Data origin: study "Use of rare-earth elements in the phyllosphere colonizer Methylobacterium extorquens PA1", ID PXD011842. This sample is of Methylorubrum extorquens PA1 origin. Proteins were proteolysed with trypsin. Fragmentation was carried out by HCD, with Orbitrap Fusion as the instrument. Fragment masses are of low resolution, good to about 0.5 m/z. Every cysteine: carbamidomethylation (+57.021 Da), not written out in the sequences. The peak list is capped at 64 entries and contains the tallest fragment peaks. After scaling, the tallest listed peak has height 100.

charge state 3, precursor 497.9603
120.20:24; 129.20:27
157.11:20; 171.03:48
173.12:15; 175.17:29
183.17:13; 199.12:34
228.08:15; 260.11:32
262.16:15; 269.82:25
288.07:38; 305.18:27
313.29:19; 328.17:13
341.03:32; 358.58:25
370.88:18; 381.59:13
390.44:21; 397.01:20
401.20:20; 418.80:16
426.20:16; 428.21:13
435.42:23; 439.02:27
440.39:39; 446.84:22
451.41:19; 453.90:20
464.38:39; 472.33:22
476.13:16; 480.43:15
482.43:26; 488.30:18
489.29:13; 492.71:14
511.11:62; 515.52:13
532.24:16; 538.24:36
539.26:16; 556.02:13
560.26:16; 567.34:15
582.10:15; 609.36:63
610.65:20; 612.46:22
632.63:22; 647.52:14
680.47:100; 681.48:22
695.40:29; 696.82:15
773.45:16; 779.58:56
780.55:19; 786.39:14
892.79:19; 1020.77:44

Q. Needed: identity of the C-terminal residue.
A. Arginine, R.

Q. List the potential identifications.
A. TPSSVGALVAAHLLR 0.99

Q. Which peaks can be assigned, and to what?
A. 157.11 (y1-H2O); 171.03 (a2); 175.17 (y1); 199.12 (b2); 269.82 (y4++); 288.07 (y2); 341.03 (y10+++ or y6++); 390.44 (y7++); 401.20 (y3); 446.84 (y8++); 464.38 (y14+++); 472.33 (b5); 482.43 (y9++); 511.11 (y10++); 538.24 (y4); 539.26 (y4 isotope); 560.26 (y11++); 609.36 (y5); 647.52 (y13++); 680.47 (y6); 681.48 (y6 isotope); 779.58 (y7); 780.55 (y7 isotope); 892.79 (y8); 1020.77 (y10)

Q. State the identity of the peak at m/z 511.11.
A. m/z 511.11 corresponds to y10++, i.e. the last 10 residues (GALVAAHLLR), charge 2+.

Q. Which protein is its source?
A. Methyltransferase domain-containing protein (KEC54_27825, A0AAX3WH21), residues 135 to 149; number of other genes with the same peptide: 2.

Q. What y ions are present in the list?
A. y1, y2, y3, y4, y5, y6, y7, y8, y9, y10, y11, y13 and y14.

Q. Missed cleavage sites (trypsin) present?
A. Zero missed sites.